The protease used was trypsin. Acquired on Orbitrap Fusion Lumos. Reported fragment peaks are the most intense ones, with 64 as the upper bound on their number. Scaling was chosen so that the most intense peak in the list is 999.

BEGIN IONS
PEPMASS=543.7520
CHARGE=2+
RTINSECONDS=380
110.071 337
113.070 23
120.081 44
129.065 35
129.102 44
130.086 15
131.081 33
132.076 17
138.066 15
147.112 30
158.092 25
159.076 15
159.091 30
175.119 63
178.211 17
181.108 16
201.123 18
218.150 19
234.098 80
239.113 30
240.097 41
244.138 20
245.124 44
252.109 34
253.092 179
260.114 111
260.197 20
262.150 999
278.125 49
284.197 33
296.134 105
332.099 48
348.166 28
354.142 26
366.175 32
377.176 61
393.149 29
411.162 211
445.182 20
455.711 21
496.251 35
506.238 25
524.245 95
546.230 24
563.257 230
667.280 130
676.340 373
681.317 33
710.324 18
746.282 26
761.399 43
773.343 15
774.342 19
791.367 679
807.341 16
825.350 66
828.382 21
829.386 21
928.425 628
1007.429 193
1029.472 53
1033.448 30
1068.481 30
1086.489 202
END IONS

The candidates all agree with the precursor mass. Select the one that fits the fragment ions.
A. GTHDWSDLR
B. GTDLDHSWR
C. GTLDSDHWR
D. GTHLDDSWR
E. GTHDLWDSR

E = GTHDLWDSR. b and y ions matched: 8 for A, 4 for B, 4 for C, 8 for D and 14 for E.

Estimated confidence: confident, 99%
What each peak is:
* 110.071 = Imm-H
* 131.081 = a2+
* 158.092 = y1-NH3+
* 159.076 = b2+
* 159.091 = Imm-W
* 175.119 = y1+
* 239.113 = int(TH)
* 244.138 = y2-H2O+
* 245.124 = y2-NH3+
* 253.092 = int(HD)
* 262.150 = y2+
* 278.125 = b3-H2O+
* 296.134 = b3+
* 354.142 = int(THD)
* 366.175 = int(HDL)
* 377.176 = y3+
* 393.149 = b4-H2O+
* 411.162 = b4+
* 455.711 = y7-H2O++
* 496.251 = a5+
* 506.238 = b5-H2O+
* 524.245 = b5+
* 546.230 = y4-NH3+
* 563.257 = y4+
* 676.340 = y5+
* 710.324 = b6+
* 774.342 = y6-NH3+
* 791.367 = y6+
* 807.341 = b7-H2O+
* 825.350 = b7+
* 928.425 = y7+
* 1029.472 = y8+
* 1086.489 = p+